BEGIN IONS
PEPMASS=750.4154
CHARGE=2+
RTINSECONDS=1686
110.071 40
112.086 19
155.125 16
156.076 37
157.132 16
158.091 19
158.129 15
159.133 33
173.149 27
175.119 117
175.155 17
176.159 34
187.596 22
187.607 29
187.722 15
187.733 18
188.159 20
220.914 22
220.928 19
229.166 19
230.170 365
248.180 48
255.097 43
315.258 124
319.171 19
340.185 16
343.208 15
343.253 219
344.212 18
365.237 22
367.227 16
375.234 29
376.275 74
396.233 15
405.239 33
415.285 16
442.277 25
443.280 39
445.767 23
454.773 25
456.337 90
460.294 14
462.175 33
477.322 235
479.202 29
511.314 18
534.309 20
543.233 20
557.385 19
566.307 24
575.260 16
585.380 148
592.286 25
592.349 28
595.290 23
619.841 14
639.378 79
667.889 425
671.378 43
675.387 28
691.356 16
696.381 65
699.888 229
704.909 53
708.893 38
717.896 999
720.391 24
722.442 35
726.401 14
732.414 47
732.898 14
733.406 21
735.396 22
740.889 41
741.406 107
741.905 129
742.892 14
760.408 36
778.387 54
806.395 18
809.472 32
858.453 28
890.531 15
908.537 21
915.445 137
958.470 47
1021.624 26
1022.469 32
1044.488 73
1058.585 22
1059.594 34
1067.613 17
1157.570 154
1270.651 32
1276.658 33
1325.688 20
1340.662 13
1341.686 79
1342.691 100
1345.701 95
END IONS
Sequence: (tmt)-ILEHSVLC(cam)GSR
Assignment confidence: secure
Mods: a TMT 6/10/11-plex tag on the N-terminus and carbamidomethylation on C8
Chemical formula: C61[13C]4H111N18[15N]O19S
Calculated monoisotopic mass: 1498.8129 Da
Measured neutral mass: 1498.816 Da
Cleavage: one end was not made by the enzyme
Order not shown by the fragments: none
Identified fragments: 110.071: imm(H); 112.086: imm(R-NH3); 158.091: y1-NH3; 175.119: y1; 230.170: tag ion; 315.258: a1; 319.171: y3; 343.253: b1; 396.233: b5-H2O(2+); 405.239: b5(2+); 445.767: b6-H2O(2+); 454.773: b6(2+); 456.337: b2; 462.175: y4-NH3; 479.202: y4; 511.314: b7(2+); 557.385: a3; 575.260: y5-NH3; 585.380: b3; 592.286: y5; 619.841: b9(2+); 691.356: y6; 722.442: b4; 741.406: precursor-H2O(2+); 741.905: precursor-NH3(2+); 778.387: y7; 809.472: b5; 890.531: b6-H2O; 908.537: b6; 915.445: y8; 1021.624: b7; 1044.488: y9; 1157.570: y10

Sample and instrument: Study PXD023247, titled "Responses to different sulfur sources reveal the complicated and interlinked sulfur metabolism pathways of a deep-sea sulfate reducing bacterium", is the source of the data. The sample derives from Oceanidesulfovibrio marinus. Proteolysis was carried out with trypsin. Instrument: Q Exactive Plus (fragmentation by HCD).